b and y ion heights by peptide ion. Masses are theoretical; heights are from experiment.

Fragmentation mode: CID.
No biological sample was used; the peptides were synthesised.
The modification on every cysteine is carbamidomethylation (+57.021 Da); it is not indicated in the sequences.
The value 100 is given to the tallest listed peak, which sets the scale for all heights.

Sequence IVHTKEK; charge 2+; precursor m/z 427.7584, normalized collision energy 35
147.11/1 y1+; 213.16/8 b2+; 226.14/1 b4++; 321.68/29 y5++; 350.22/100 b3+; 354.71/2 b6++
371.22/6 y6++; 404.25/3 y3+; 451.27/1 b4+; 505.30/10 y4+; 579.36/2 b5+; 642.36/26 y5+
708.40/4 b6+; 741.43/1 y6+

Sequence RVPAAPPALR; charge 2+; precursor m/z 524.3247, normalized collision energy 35
175.12/18 y1+; 248.16/1 b5++; 256.18/11 b2+; 277.18/1 y5++; 288.20/2 y2+; 296.68/7 b6++
312.70/1 y6++; 345.21/5 b7++; 348.21/1 y7++; 353.23/1 b3+; 359.24/1 y3+; 380.73/3 b8++
396.74/17 y8++; 424.27/6 b4+; 437.27/3 b9++; 446.27/2 y9++; 456.29/2 y4+; 495.30/42 b5+
553.35/19 y5+; 592.36/5 b6+; 624.38/10 y6+; 689.41/1 b7+; 695.42/5 y7+; 760.45/31 b8+
792.47/100 y8+; 873.53/45 b9+; 891.54/46 y9+

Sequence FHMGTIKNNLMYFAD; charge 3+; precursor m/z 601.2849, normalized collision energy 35
205.08/5 y2+; 237.10/1 b4++; 285.13/1 b2+; 287.63/1 b5++; 344.17/1 b6++; 352.15/9 y3+
408.22/1 b7++; 416.18/1 b3+; 465.24/1 b8++; 473.20/1 b4+; 515.21/12 y4+; 522.26/2 b9++
558.26/5 y9++; 574.24/5 b5+; 578.80/18 b10++; 614.81/1 y10++; 644.32/39 b11++; 646.25/6 y5+
687.33/3 b6+; 693.84/1 y12++; 725.85/67 b12++; 759.34/1 y6+; 759.36/1 y13++; 799.39/96 b13++
815.42/1 b7+; 827.89/2 y14++; 834.90/100 b14++; 873.38/1 y7+; 929.47/1 b8+; 987.42/1 y8+
1115.52/1 y9+; 1156.59/1 b10+

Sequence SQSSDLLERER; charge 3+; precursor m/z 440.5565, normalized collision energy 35
175.12/1 y1+; 216.10/11 b2+; 230.63/1 y3++; 295.16/1 y4++; 303.13/1 b3+; 304.16/1 y2+
351.70/1 y5++; 390.16/1 b4+; 408.24/6 y6++; 460.26/1 y3+; 465.75/1 y7++; 505.19/1 b5+
508.75/1 b9++; 509.27/15 y8++; 552.79/100 y9++; 573.28/1 b10++; 589.31/1 y4+; 616.82/1 y10++
618.27/1 b6+; 731.36/1 b7+; 860.40/1 b8+; 930.50/1 y7+; 1016.50/1 b9+; 1017.53/1 y8+

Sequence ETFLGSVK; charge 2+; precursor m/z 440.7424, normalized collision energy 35
147.11/2 y1+; 195.62/1 y4++; 231.10/1 b2+; 246.18/5 y2+; 252.16/1 y5++; 325.70/7 y6++
333.21/12 y3+; 376.22/1 y7++; 378.17/1 b3+; 390.23/100 y4+; 491.25/1 b4+; 503.32/11 y5+
548.27/1 b5+; 650.39/7 y6+; 734.37/1 b7+; 751.43/1 y7+

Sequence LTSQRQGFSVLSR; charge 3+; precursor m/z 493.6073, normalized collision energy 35
175.12/1 y1+; 188.12/1 y3++; 215.14/8 b2+; 237.66/1 y4++; 262.15/2 y2+; 281.17/1 y5++
293.67/1 b5++; 302.17/1 b3+; 354.71/1 y6++; 357.70/1 b6++; 375.24/10 y3+; 383.22/1 y7++
386.21/2 b7++; 430.23/1 b4+; 447.25/1 y8++; 459.74/11 b8++; 474.30/6 y4+; 503.26/1 b9++
525.30/4 y9++; 552.79/4 b10++; 561.34/14 y5+; 586.33/1 b5+; 589.33/3 y10++; 609.34/2 b11++
632.84/100 y11++; 652.85/1 b12++; 683.37/21 y12++; 708.40/2 y6+; 714.39/1 b6+; 765.43/2 y7+
771.41/1 b7+; 893.48/1 y8+; 918.48/1 b8+; 1005.51/1 b9+; 1104.58/1 b10+

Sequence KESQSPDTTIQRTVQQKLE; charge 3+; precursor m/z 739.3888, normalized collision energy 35
237.12/1 b4++; 258.14/7 b2+; 259.15/6 y4++; 261.14/7 y2+; 323.18/1 y5++; 329.16/2 b6++
345.18/3 b3+; 389.24/9 y3+; 423.24/2 y7++; 437.20/1 b8++; 473.24/5 b4+; 487.72/2 b9++
501.29/4 y8++; 517.30/9 y4+; 544.27/6 b10++; 560.27/10 b5+; 565.32/5 y9++; 608.30/10 b11++
621.86/8 y10++; 645.36/9 y5+; 657.32/30 b6+; 672.39/32 y11++; 686.35/23 b12++; 722.91/59 y12++
744.43/2 y6+; 772.35/33 b7+; 780.42/7 y13++; 786.40/30 b14++; 828.95/52 y14++; 845.47/9 y7+
850.43/56 b15++; 872.47/20 y15++; 873.39/23 b8+; 914.46/81 b16++; 936.49/9 y16++; 974.44/8 b9+
978.51/100 b17++; 980.01/50 y17++; 1001.57/19 y8+; 1035.05/19 b18++; 1044.53/56 y18++; 1087.53/6 b10+
1129.63/5 y9+; 1215.59/4 b11+; 1242.72/2 y10+; 1343.76/1 y11+; 1371.69/1 b12+; 1444.81/2 y12+
1472.73/1 b13+; 1571.80/1 b14+; 1656.89/1 y14+; 1699.86/1 b15+; 1827.92/1 b16+

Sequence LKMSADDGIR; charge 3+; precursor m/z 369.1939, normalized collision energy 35
173.12/3 y3++; 175.12/19 y1+; 187.12/2 b3++; 230.63/24 y4++; 230.63/24 b4++; 242.19/26 b2+
266.15/22 b5++; 288.14/49 y5++; 288.20/49 y2+; 323.66/97 y6++; 323.67/97 b6++; 345.22/71 y3+
373.23/2 b3+; 381.18/31 b7++; 409.69/6 b8++; 432.70/53 y8++; 460.25/76 y4+; 460.26/76 b4+
466.23/5 b9++; 496.75/100 y9++; 531.30/22 b5+; 575.28/33 y5+; 646.32/18 y6+; 646.32/18 b6+
733.35/3 y7+; 761.35/2 b7+; 818.37/2 b8+; 864.39/1 y8+

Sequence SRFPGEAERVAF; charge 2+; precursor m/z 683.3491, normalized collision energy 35
237.12/5 y2+; 244.14/28 b2+; 336.19/1 y3+; 373.19/3 b7++; 391.21/18 b3+; 411.21/2 y7++
437.71/5 b8++; 488.25/22 y9++; 488.26/22 b4+; 492.29/42 y4+; 515.76/72 b9++; 545.28/10 b5+
561.78/13 y10++; 565.29/17 b10++; 600.81/57 b11++; 621.34/10 y5+; 674.33/100 b6+; 692.37/50 y6+
745.36/16 b7+; 821.42/6 y7+; 874.41/35 b8+; 878.44/16 y8+; 975.49/93 y9+; 1030.51/1 b9+
1122.56/46 y10+; 1129.57/1 b10+; 1200.61/1 b11+

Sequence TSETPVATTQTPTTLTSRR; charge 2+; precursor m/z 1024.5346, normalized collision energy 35
318.13/1 b3+; 331.22/1 y2+; 419.18/4 b4+; 516.23/2 b5+; 516.79/2 y9++; 519.30/2 y4+
580.82/4 y10++; 615.30/5 b6+; 631.35/4 y11++; 632.38/4 y5+; 681.87/3 y12++; 686.34/4 b7+
717.39/13 y13++; 733.43/7 y6+; 766.92/4 y14++; 787.38/4 b8+; 815.45/28 y15++; 834.48/16 y7+
865.97/100 y16++; 888.43/2 b9+; 930.49/15 y17++; 931.53/16 y8+; 937.48/4 b18++; 974.01/8 y18++
1032.58/2 y9+; 1117.54/2 b11+; 1160.64/2 y10+; 1214.59/2 b12+; 1261.69/2 y11+; 1362.73/3 y12+
1416.69/21 b14+; 1433.77/2 y13+; 1532.84/1 y14+; 1629.89/1 y15+; 1730.94/1 y16+; 1873.95/15 b18+

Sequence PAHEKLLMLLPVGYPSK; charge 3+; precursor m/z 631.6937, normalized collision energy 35
218.10/1 b4++; 234.14/1 y2+; 276.14/1 y5++; 282.15/1 b5++; 306.16/1 b3+; 331.20/4 y3+
374.21/30 y7++; 395.23/2 b7++; 430.75/6 y8++; 435.20/2 b4+; 460.75/7 b8++; 487.29/1 y9++
494.26/4 y4+; 517.30/31 b9++; 551.28/14 y5+; 563.29/2 b5+; 573.84/79 b10++; 609.35/1 y11++
622.37/3 b11++; 650.35/4 y6+; 665.89/1 y12++; 671.90/4 b12++; 676.38/3 b6+; 700.41/3 b13++
747.40/100 y7+; 781.94/6 b14++; 789.46/5 b7+; 794.46/1 y14++; 860.49/9 y8+; 862.99/5 y15++
873.98/2 b16++; 898.51/1 y16++; 920.50/3 b8+; 973.57/2 y9+; 1033.59/5 b9+; 1104.61/1 y10+
1146.67/11 b10+; 1217.70/1 y11+; 1330.78/1 y12+; 1458.88/1 y13+